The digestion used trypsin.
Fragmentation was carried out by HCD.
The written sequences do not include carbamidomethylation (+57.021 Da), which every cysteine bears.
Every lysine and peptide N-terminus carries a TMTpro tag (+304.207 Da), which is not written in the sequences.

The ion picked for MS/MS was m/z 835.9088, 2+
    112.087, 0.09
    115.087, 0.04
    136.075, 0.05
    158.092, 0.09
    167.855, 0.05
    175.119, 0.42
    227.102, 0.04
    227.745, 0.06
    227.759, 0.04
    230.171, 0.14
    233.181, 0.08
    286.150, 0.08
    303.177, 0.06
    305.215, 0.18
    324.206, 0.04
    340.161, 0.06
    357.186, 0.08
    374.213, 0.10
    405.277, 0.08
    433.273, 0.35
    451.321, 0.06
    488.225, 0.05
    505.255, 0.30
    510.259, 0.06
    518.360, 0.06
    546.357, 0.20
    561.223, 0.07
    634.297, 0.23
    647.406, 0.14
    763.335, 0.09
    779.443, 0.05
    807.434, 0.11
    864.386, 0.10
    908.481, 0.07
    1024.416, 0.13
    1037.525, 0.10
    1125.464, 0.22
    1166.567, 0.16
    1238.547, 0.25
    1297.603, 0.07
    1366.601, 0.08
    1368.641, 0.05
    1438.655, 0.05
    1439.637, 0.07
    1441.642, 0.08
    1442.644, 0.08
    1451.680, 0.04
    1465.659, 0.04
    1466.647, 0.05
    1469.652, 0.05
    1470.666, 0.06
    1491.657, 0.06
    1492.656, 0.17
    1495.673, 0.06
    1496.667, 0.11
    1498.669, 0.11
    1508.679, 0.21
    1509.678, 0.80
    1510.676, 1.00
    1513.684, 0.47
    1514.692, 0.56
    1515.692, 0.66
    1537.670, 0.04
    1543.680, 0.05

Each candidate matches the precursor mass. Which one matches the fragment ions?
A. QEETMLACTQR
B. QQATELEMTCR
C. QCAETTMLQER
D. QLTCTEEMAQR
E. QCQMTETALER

It is D, QLTCTEEMAQR. The b and y ion matches total 5 for A, 3 for B, 3 for C, 19 for D and 3 for E.

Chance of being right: 99%
Assigned peaks: imm(R-17) 112.09; y1-17 158.09; y1 175.12; y2-17 286.15; y2 303.18; whole tag 305.22; y3-17 357.19; y3 374.21; a1 405.28; b1 433.27; y4-17 488.23; y4 505.26; a2 518.36; b2 546.36; y5 634.30; b3 647.41; y6 763.34; a4 779.44; b4 807.43; y7 864.39; b5 908.48; y8 1024.42; b6 1037.53; y9 1125.46; b7 1166.57; y10 1238.55; b8 1297.60; b9 1368.64